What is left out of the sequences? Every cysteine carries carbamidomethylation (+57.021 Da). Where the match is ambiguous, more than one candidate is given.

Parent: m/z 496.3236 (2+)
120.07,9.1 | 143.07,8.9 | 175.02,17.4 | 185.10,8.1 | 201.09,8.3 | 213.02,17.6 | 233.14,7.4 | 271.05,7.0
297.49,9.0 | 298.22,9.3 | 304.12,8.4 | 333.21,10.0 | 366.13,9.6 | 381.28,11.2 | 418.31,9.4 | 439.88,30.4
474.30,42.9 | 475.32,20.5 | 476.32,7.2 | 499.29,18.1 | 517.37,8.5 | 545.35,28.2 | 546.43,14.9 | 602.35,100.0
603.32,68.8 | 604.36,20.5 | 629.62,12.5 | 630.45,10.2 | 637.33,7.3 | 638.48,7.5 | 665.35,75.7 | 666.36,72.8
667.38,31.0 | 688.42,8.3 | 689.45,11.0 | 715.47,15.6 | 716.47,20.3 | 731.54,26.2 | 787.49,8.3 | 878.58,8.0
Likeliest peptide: IFTLK[Label:13C(6)15N(2)]PVR[Label:13C(6)15N(4)], fairly confident, 90%
Modified residues: a heavy SILAC label on K5 and a heavy SILAC label on R8
Molecular formula: C35[13C]12H80N6[15N]6O10
Calculated monoisotopic mass: 990.6345 Da
Mass error: -1.9 ppm
Measured neutral mass: 990.633 Da
Residues the ladder does not order: T3-L4, P6-V7
Annotated peaks: 439.88 [y7 2+], 731.54 [y6], 381.28 [y3], 120.07 [immonium F], 517.37 [y4], 185.10 [y1], 878.58 [y7], 233.14 [a2]

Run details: The sample was taken from Homo sapiens. Conditions of this sample: strain: HEK293 Flp-In T-REx; material: whole cell lysate; medium: SILAC DMEM high glucose with 10% dialyzed FBS; time: 72 h after siRNA transfection; silac mix: TRABD siRNA versus non-targeting siRNA. The proteins underwent trypsin digestion. These are HCD spectra acquired on Orbitrap Ascend. The fragment scans are low resolution (about ±0.5 m/z).